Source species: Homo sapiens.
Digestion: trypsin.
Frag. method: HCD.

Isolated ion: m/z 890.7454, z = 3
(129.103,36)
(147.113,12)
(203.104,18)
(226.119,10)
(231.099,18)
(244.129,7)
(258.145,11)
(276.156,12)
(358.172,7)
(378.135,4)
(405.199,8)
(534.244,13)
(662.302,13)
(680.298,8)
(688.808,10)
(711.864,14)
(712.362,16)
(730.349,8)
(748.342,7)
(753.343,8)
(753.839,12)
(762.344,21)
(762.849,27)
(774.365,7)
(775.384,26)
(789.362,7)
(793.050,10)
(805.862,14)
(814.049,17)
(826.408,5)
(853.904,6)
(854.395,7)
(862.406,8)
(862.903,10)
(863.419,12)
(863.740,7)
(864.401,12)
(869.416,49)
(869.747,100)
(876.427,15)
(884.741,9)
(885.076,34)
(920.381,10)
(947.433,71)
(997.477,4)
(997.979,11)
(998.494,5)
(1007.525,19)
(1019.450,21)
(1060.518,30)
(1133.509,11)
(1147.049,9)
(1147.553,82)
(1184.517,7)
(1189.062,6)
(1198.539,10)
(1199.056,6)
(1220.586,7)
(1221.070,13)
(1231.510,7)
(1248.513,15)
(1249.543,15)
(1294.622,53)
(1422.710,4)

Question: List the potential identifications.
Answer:
1) TEM[Oxidation]GNKNEVNDKFSIGDLQEEEK, probability 0.99

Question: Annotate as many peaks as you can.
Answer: y_1 at 147.113, y_2 at 276.156, y_3 at 405.199, y_3++ at 203.104, y_4 at 534.244, y_5 at 662.302, y_6 at 775.384, y_8 at 947.433, y_9 at 1060.518, y_10 at 1147.553, y_11 at 1294.622, y_12 at 1422.710, y_12++ at 711.864, y_14++ at 826.408, y_17++ at 997.477, y_20++ at 1147.049, y_21++ at 1220.586, y_21+++ at 814.049, b_2 at 231.099, b_3 at 378.135, b_8 at 920.381, b_9 at 1019.450, b_11 at 1248.513, b_12++ at 688.808, b_13++ at 762.344, b_14++ at 805.862, b_15++ at 862.406, y_1-H2O at 129.103, y_2-H2O at 258.145, b_11-CH4SO at 1184.517, b_11-NH3 at 1231.510, b_12-NH3++ at 680.298, b_13-H2O++ at 753.343, b_13-NH3++ at 753.839, parent-CH4SO+++ at 869.416, parent-H2O+++ at 884.741, parent-NH3+++ at 885.076, internal-DK at 244.129, internal-NDK at 358.172, y_12++ iso1 at 712.362, b_13++ iso1 at 762.849, b_15++ iso1 at 862.903, parent-CH4SO+++ iso1 at 869.747